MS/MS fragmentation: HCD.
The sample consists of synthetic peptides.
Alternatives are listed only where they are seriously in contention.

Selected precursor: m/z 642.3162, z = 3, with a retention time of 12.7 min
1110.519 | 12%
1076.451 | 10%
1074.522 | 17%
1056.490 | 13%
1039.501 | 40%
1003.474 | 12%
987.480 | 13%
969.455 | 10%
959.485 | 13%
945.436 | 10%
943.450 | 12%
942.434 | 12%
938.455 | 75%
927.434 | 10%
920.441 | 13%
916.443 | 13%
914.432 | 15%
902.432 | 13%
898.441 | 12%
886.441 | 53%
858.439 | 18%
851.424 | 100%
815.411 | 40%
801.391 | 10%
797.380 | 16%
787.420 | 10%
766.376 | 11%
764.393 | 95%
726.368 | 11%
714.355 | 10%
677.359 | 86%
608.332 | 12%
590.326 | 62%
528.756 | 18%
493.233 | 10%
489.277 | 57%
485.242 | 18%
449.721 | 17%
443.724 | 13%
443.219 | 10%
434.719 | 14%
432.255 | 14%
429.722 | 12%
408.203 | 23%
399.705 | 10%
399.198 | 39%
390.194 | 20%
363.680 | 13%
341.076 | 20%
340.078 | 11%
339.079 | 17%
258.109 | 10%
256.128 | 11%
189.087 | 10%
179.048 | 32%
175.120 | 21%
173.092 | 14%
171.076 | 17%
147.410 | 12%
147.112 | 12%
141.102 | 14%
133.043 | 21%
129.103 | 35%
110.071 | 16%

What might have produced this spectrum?
APSRQSSTATSSSSTGGSIR, probability 99%

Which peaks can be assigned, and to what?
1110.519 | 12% y12
1076.451 | 10% n/a
1074.522 | 17% b11
1056.490 | 13% b11-H2O
1039.501 | 40% y11
1003.474 | 12% n/a
987.480 | 13% b10
969.455 | 10% n/a
959.485 | 13% n/a
945.436 | 10% n/a
943.450 | 12% n/a
942.434 | 12% n/a
938.455 | 75% y10
927.434 | 10% y19(2+)
920.441 | 13% y10-H2O
916.443 | 13% n/a
914.432 | 15% n/a
902.432 | 13% n/a
898.441 | 12% n/a
886.441 | 53% b9
858.439 | 18% a9
851.424 | 100% y9
815.411 | 40% b8
801.391 | 10% n/a
797.380 | 16% b8-H2O
787.420 | 10% n/a
766.376 | 11% n/a
764.393 | 95% y8
726.368 | 11% n/a
714.355 | 10% b7
677.359 | 86% y7
608.332 | 12% n/a
590.326 | 62% y6
528.756 | 18% b11-H2O(2+)
493.233 | 10% n/a
489.277 | 57% y5
485.242 | 18% b10-H2O(2+)
449.721 | 17% n/a
443.724 | 13% b9(2+)
443.219 | 10% n/a
434.719 | 14% b9-H2O(2+)
432.255 | 14% y4
429.722 | 12% n/a
408.203 | 23% b8(2+)
399.705 | 10% n/a
399.198 | 39% b8-H2O(2+)
390.194 | 20% n/a
363.680 | 13% n/a
341.076 | 20% n/a
340.078 | 11% n/a
339.079 | 17% n/a
258.109 | 10% n/a
256.128 | 11% b3
189.087 | 10% internal ST
179.048 | 32% n/a
175.120 | 21% y1
173.092 | 14% internal TA
171.076 | 17% internal ST-H2O
147.410 | 12% n/a
147.112 | 12% n/a
141.102 | 14% a2
133.043 | 21% n/a
129.103 | 35% n/a
110.071 | 16% n/a

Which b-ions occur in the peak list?
b3, b7, b8, b9, b10 and b11.